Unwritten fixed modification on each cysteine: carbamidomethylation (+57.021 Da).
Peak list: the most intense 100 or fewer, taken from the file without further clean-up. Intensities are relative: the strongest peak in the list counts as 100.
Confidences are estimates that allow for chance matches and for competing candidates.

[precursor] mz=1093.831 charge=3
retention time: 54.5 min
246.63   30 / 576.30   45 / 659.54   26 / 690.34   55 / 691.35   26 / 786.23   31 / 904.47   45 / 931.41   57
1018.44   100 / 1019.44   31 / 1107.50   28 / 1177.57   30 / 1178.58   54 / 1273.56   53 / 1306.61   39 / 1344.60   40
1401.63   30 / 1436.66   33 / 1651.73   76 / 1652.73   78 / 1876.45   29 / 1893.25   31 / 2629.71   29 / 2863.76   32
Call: TVRDDQSESPSAAGQVSEEESGETINSDINK
Reliability: fairly high, 90%
Close rivals: none close
Modified residues: none
Theoretical neutral mass: 3278.4658 Da
Intensity explained: 68%
Protein match: Pleckstrin homology domain containing, family O member 2 (plekho2, A0A671UB53)
Location: 398-428
Residues the ladder does not order: T1-E8, P10-A12, Q15-V16, S17-E19, S21-E23, T24-I25, S27-K31
Assigned peaks: 576.30 [y5] | 690.34 [y6] | 691.35 [y6 M+1] | 904.47 [y8] | 931.41 [b8] | 1018.44 [b9] | 1019.44 [b9 M+1] | 1177.57 [y11] | 1273.56 [b12] | 1306.61 [y12] | 1344.60 [b13] | 1401.63 [b14] | 1651.73 [y15] | 1652.73 [y15 M+1]

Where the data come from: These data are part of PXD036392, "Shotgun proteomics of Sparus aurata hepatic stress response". Organism(s): Sparus aurata. Recorded for this sample: material: liver; trial: overcrowding; time: 54 days. Protease used: trypsin. Instrument of acquisition: Q Exactive.